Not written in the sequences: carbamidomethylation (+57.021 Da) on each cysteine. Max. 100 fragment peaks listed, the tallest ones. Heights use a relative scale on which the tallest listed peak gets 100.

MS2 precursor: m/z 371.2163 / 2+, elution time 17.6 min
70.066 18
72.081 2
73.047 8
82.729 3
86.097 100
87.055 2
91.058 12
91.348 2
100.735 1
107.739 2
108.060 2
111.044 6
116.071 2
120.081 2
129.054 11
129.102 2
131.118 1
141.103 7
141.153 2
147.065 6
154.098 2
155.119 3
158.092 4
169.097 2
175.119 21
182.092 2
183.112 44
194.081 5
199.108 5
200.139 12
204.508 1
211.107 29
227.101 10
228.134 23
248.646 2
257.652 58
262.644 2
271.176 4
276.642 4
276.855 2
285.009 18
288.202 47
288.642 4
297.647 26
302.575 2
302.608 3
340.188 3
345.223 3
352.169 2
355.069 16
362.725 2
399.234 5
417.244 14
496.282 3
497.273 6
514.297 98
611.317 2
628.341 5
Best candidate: IGGPELR
Probability correct: 0.98
Formula: C32H56N10O10; Mass error: -0.1 ppm; Intensity explained: 64%; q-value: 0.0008; Source protein: N,N-dimethylformamidase beta subunit-like C-terminal domain-containing protein (ASPBRDRAFT_660080, A0A1L9U9K1); Residues: 241-247; Species: Aspergillus brasiliensis; Precursor neutral mass: 740.418 Da
Interpreted peaks: immonium L/I (86.097), y(4)+ (514.297), y(4)++ (257.652), y(2)+ (288.202), b(3)+ (228.134), y(1)+ (175.119), immonium P (70.066), y(3)+ (417.244), a(3)+ (200.139), internal PE (227.101), y(4)-NH3+ (497.273), y(3)-H2O+ (399.234), y(6)+ (628.341), internal PE-CO (199.108), y(1)-NH3+ (158.092), y(2)-NH3+ (271.176), internal PEL (340.188), y(4)-H2O+ (496.282), y(4)-H2O++ (248.646), y(6)-NH3+ (611.317)

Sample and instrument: Source organism: Aspergillus brasiliensis CBS 101740. Conditions of this sample: strain: CBS 101740; material: conidia; treatment: untreated control; dose: 0 J/cm2. Enzyme used for proteolysis: trypsin. The experiment used Q Exactive HF as its mass spectrometer.